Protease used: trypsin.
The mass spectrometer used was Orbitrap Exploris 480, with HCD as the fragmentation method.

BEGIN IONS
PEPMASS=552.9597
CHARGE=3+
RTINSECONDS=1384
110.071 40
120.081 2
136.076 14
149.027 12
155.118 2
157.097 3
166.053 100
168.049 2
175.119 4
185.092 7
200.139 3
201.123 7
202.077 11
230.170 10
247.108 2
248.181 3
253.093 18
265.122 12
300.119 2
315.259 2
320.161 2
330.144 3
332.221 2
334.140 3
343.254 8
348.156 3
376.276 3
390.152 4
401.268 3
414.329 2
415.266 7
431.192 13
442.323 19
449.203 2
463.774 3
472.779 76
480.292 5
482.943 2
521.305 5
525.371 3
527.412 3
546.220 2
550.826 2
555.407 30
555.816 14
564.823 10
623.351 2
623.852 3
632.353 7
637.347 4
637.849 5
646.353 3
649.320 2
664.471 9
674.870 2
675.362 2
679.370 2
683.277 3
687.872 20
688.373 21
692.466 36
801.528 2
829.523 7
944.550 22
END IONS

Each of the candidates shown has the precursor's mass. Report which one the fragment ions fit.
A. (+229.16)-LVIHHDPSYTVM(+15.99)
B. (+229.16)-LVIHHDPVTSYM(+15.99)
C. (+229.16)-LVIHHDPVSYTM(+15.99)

A ((+229.16)-LVIHHDPSYTVM(+15.99)).

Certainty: 0.99
Fragment matches: 166.053 is y1 | 472.779 is b6^2 | 110.071 is Imm-H | 692.466 is b4 | 555.407 is b3 | 944.550 is b6 | 688.373 is b10-18^2+i | 687.872 is b10-18^2 | 442.323 is b2 | 253.093 is internal HD | 136.076 is Imm-Y | 555.816 is b8-18^2 | 265.122 is y2 | 230.170 is cleaved tag | 564.823 is b8^2 | 664.471 is a4 | 343.254 is b1 | 415.266 is b5^2 | 185.092 is internal PS | 829.523 is b5 | 201.123 is y2-64 | 521.305 is b7^2 | 637.849 is b9-18^2+i | 637.347 is b9-18^2 | 390.152 is internal HHD | 463.774 is b6-18^2 | 646.353 is b9^2 | 527.412 is a3 | 157.097 is internal PS-28 | 348.156 is y3-18 | 315.259 is a1 | 300.119 is internal DPS | 801.528 is a5 | 449.203 is internal PSYT | 414.329 is a2 | 649.320 is y6-64